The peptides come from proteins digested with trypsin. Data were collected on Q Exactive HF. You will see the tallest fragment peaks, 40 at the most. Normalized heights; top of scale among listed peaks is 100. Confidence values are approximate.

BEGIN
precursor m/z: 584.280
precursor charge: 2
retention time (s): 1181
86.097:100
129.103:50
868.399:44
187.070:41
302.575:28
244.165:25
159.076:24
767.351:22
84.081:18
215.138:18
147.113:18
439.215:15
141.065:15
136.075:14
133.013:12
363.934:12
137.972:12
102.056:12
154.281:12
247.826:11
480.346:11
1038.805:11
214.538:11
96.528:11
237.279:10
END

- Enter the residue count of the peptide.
  The peptide has 10 residues.

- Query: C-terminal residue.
  K, lysine.

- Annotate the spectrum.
  y1 at 147.113, y3 at 439.215, y6 at 767.351, y7 at 868.399, b2 at 187.070, y1-18 at 129.103, a2 at 159.076, int IT at 215.138, K-17 immonium at 84.081, L/I immonium at 86.097, E immonium at 102.056, Y immonium at 136.075

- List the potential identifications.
  1. GEITAQEYEK, 0.99